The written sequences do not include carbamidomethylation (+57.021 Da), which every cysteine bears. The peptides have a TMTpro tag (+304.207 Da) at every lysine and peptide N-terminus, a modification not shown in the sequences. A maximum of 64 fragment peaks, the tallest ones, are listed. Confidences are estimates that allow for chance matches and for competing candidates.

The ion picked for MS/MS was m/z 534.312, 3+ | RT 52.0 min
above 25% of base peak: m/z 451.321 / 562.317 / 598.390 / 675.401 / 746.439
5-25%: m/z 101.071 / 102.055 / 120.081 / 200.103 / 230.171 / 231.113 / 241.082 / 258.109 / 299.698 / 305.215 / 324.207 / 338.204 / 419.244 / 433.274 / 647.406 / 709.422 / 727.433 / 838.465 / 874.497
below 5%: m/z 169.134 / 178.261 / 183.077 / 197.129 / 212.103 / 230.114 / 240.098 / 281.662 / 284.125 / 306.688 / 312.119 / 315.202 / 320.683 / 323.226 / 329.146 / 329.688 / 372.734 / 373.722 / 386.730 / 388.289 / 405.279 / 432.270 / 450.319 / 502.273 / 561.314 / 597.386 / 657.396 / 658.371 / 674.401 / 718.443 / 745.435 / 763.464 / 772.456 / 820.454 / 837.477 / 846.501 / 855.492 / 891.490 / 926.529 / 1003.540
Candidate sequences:
1. QEIAQEFK: 99%
Mods: only the fixed ones
Calculated mass: 1599.9118 Da
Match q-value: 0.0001
Protein match: Annexin A5 (Anxa5, P48036)
Location: 49-56
Protein's organism: Mus musculus
Observed mass: 1599.914 Da
Matched peaks: 451.321 [y1]; 598.390 [y2]; 299.698 [y2++]; 727.433 [y3]; 855.492 [y4]; 926.529 [y5]; 433.274 [b1]; 562.317 [b2]; 675.401 [b3]; 746.439 [b4]; 874.497 [b5]; 1003.540 [b6]; 709.422 [y3-H2O]; 837.477 [y4-H2O]; 838.465 [y4-NH3]; 419.244 [y4-H2O++]; 657.396 [b3-H2O]; 658.371 [b3-NH3]; 405.279 [a1]; 647.406 [a3]; 718.443 [a4]; 846.501 [a5]; 200.103 [internal-AQ]; 230.114 [internal-QE-CO]; 240.098 [internal-QE-H2O]; 258.109 [internal-QE]; 329.146 [internal-AQE]; 101.071 [immonium Q]; 102.055 [immonium E]; 120.081 [immonium F]; 305.215 [cleaved tag]

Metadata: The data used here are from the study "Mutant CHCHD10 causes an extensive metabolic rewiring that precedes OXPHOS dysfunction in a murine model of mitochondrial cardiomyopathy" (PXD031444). Source species: Mus musculus. enzyme=trypsin. Instrument = Orbitrap Fusion Lumos; fragmentation = HCD.